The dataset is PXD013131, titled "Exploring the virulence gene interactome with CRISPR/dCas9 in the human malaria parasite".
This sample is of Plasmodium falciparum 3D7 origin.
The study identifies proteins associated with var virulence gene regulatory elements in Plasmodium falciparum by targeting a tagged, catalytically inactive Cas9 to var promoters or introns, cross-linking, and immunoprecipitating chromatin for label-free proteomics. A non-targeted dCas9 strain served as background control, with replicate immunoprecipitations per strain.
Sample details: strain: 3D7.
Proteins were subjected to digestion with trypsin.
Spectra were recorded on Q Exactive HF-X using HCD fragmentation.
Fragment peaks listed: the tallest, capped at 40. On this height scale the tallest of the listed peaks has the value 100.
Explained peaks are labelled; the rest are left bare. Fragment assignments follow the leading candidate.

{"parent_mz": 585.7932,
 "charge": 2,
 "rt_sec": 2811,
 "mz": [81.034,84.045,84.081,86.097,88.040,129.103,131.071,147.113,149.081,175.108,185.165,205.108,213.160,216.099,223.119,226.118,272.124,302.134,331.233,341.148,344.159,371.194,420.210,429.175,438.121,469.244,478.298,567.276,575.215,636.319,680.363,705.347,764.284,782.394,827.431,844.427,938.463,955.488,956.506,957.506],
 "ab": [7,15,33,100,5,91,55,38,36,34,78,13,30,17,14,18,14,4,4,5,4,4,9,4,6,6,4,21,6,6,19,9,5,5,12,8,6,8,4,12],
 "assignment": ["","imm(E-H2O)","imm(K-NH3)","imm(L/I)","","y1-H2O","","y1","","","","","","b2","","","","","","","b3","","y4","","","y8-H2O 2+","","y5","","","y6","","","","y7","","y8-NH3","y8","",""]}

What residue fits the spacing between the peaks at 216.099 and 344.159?
The observed gap, 128.060, agrees with the residue mass of glutamine (Q), 128.059.

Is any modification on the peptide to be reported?
Modifications to report: none.

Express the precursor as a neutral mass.
1169.572 Da, from (m/z − 1.00728) × 2.

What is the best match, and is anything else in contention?
TNQFIFEGSK
Confidence: confident

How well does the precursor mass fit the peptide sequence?
Compared with the calculated m/z (585.7931), the error amounts to +0.1 ppm.

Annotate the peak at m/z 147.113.
Ion y1 is the peak at m/z 147.113: the last residue (K), charge 1+.

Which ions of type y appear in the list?
y1, y4, y5, y6, y7 and y8.

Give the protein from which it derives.
THUMP domain-containing protein (PF3D7_1249100, Q8I4U3), residues 9 to 18.